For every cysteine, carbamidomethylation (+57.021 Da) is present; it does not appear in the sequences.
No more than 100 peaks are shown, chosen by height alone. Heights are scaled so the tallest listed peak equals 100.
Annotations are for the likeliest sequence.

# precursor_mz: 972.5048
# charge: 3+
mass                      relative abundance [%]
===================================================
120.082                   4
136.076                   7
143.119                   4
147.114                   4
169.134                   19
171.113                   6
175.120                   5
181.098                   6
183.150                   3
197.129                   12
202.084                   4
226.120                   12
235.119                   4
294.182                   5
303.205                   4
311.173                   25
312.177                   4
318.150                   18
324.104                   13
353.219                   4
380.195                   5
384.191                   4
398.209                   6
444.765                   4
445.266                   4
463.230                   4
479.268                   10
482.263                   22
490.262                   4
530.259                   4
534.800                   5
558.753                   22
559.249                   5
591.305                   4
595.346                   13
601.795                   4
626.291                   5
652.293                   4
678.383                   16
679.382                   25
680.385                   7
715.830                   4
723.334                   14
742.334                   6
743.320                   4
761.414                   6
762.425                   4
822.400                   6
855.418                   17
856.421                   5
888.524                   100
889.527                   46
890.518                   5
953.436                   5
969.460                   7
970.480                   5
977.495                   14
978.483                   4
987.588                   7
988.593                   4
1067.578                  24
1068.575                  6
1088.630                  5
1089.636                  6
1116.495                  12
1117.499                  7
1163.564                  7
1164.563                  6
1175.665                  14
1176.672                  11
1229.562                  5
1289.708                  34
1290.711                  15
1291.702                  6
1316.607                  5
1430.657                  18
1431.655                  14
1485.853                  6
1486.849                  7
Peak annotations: 147.114 = y1 +K; 294.182 = y2 +F; 678.383 = y6; 888.524 = y8 +PI; 444.765 = y8 2+; 987.588 = y9 +V; 1088.630 = y10 +T; 1175.665 = y11 +S; 1289.708 = y12 +N; 324.104 = b2 +YC; 742.334 = b6; 855.418 = b7 +I; 969.460 = b8 +N; 1116.495 = b9 +M[+15.9949]; 558.753 = b9 2+; 1316.607 = b11 +IS; 1430.657 = b12 +N; 715.830 = b12 2+; 169.134 = PV-CO internal; 197.129 = PV internal; 202.084 = SN internal; 235.119 = PH internal; 311.173 = NPV internal; 353.219 = PIAA internal; 482.263 = PIAAE internal; 595.346 = PIAAEI internal; 120.082 = imm F; 136.076 = imm Y; 312.177 = NPV internal M+1; 445.266 = y8 2+ M+1; 856.421 = b7 M+1; 889.527 = y8 M+1; 988.593 = y9 M+1; 1089.636 = y10 M+1; 1117.499 = b9 M+1; 1176.672 = y11 M+1; 1290.711 = y12 M+1; 1431.655 = b12 M+1
Sequence: YCPHALINM[+15.9949]ISNPVNSTVPIAAEIFK
Estimated confidence: very strong
Mods: oxidation on M9 | Elemental formula: C131H207N33O38S2 | Monoisotopic mass: 2914.4721 Da | Mass error: +7.0 ppm | Explained intensity: 64% | Measured neutral mass: 2914.493 Da

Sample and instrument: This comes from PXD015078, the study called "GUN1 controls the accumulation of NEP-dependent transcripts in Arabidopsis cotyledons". Species sampled: Arabidopsis thaliana. Sample details: strain: Col-0; genotype: wild type; material: seedlings (cotyledons); treatment: none (no lincomycin); time: 6 days after sowing; extract: soluble protein fraction. Enzymatic digestion was performed using trypsin. Acquisition was done on Q Exactive.